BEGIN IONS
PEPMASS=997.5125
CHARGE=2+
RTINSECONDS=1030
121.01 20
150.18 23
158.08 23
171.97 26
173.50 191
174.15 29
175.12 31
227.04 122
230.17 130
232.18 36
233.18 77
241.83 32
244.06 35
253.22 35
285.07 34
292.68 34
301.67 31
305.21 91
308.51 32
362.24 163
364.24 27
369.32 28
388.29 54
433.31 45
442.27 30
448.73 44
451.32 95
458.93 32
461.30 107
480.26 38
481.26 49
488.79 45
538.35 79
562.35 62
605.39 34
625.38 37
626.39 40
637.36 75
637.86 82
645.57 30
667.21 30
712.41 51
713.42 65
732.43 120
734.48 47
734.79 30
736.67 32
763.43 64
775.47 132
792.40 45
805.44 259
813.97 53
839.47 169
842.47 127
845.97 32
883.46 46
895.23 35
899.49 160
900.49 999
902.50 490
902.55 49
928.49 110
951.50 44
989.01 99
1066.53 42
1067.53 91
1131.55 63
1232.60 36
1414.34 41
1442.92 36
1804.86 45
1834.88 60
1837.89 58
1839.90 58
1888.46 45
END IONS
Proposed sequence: (+304.21)-GVTSNTSDSESSSK(+304.21) (prob. 99%)
Modifications: a TMTpro tag on the N-terminus and a TMTpro tag on K14
Chemical formula: C68[13C]14H138N18[15N]4O34
Calculated mass: 1993.0097 Da
Bonds covered: 10 of 13
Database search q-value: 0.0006
Organism: Rattus norvegicus
Peaks accounted for:
ion	m/z
b1	362.24
y6	928.49
b2	461.30
precursor-17^2	989.01
y1	451.32
tag ion	305.21
y2	538.35
b5	763.43
b3	562.35
y4	712.41
a2	433.31
b7	951.50
b8	1066.53
y3	625.38

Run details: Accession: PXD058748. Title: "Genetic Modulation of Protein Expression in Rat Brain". The biological material was derived from Rattus norvegicus. The sample: material: whole brain. Enzyme used for proteolysis: trypsin. Setup: Orbitrap Fusion, HCD.